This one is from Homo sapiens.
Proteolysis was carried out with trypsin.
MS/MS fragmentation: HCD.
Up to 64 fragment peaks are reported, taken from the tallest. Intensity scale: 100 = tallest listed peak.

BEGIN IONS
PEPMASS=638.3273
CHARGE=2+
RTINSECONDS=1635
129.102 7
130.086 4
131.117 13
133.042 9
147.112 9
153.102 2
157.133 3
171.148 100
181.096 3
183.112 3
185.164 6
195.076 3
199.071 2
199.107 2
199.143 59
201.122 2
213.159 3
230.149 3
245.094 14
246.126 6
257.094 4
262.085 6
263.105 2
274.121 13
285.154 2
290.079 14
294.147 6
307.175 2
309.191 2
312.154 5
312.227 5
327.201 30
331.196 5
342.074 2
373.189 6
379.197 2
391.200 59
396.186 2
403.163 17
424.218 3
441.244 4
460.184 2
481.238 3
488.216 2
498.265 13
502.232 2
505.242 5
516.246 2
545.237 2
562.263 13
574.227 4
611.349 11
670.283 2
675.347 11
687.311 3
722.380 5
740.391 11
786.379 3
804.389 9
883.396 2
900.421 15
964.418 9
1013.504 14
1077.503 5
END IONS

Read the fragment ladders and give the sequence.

Taking the precursor at m/z 638.3273 with its charge of 2+, we get a neutral mass of 1274.640 Da.

Starting from water plus a proton (19.018), the y series reads from the C-terminus:
y1 147.112: +128.094 = K
y2 294.147: +147.035 = M(+15.99)
y3 391.200: +97.053 = P
y4 505.242: +114.042 = N
y5 562.263: +57.021 = G
y6 675.347: +113.084 = L/I
y7 804.389: +129.042 = E
y8 964.418: +160.029 = C(+57.02)
y9 1077.503: +113.085 = L/I
Mass difference, last y ion to MH+: 198.14 = a mass that would fit V + V

For the b series, read from the N-terminus and start from a proton (1.007):
b2 199.143: +198.136 = a mass that would fit V + V
b3 312.227: +113.084 = L/I

From these steps alone: <198.136>LC[Carbamidomethyl]ELGNPM[Oxidation]K. L stands for leucine or isoleucine, which have the same mass.

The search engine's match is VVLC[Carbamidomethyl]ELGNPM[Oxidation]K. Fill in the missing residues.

Gap 198.136 -> VV (198.137)
Peptide mass: 1274.636 Da (calculated).

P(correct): 0.99
Fragment assignments:
- 129.102: y1-H2O
- 130.086: y1-NH3
- 133.042: Imm-C(cam)
- 147.112: y1
- 171.148: a2
- 185.164: int(VL-CO)
- 199.143: b2
- 213.159: int(VL)
- 230.149: y2-CH4SO
- 245.094: int(PM[Oxidation])
- 246.126: int(LC[Carbamidomethyl]-CO)
- 262.085: int(C[Carbamidomethyl]E-CO)
- 274.121: int(LC[Carbamidomethyl])
- 285.154: int(LGN)
- 290.079: int(C[Carbamidomethyl]E)
- 294.147: y2
- 312.227: b3
- 327.201: y3-CH4SO
- 373.189: y3-H2O
- 391.200: y3
- 403.163: int(LC[Carbamidomethyl]E)
- 441.244: y4-CH4SO
- 460.184: int(C[Carbamidomethyl]ELG)
- 488.216: y4-NH3
- 498.265: y5-CH4SO
- 502.232: int(VLC[Carbamidomethyl]E)
- 505.242: y4
- 516.246: int(LC[Carbamidomethyl]EL)
- 545.237: y5-NH3
- 562.263: y5
- 611.349: y6-CH4SO
- 675.347: y6
- 740.391: y7-CH4SO
- 786.379: y7-H2O
- 804.389: y7
- 900.421: y8-CH4SO
- 964.418: y8
- 1013.504: y9-CH4SO
- 1077.503: y9